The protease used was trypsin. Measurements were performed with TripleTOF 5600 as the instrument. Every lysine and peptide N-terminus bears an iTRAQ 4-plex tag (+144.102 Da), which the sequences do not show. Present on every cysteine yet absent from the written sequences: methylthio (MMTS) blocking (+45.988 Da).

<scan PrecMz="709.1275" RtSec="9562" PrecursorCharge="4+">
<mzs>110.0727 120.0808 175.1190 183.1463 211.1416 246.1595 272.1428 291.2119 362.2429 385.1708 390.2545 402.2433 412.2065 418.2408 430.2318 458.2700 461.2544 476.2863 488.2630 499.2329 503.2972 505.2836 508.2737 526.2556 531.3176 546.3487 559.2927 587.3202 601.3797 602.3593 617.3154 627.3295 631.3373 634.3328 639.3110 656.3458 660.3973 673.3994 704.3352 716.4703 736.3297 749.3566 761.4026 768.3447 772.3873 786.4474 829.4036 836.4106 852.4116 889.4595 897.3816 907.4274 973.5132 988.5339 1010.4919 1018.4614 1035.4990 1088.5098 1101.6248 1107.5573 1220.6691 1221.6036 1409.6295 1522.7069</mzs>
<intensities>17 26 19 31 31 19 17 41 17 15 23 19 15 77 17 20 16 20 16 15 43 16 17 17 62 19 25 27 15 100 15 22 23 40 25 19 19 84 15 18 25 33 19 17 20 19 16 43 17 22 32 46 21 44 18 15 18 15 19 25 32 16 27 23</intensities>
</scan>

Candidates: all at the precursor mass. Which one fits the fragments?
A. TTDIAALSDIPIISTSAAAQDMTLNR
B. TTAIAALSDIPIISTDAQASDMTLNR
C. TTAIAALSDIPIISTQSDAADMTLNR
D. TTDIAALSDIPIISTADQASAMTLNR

Best fit: B

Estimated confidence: almost certain
Assigned peaks: [(602.3593, "b5"), (673.3994, "b6"), (418.2408, "b3"), (531.3176, "b4"), (907.4274, "y8"), (988.5339, "b9"), (503.2972, "y4"), (634.3328, "y5"), (749.3566, "y6"), (211.1416, "internal IP"), (1409.6295, "y13"), (1107.5573, "y21-H2O++"), (390.2545, "a3"), (1522.7069, "y14"), (627.3295, "internal PIISTD"), (402.2433, "y3"), (1101.6248, "b10"), (175.1190, "y1"), (246.1595, "b1"), (1035.4990, "y9"), (1088.5098, "y10-H2O"), (1018.4614, "y9-NH3"), (617.3154, "y5-NH3")]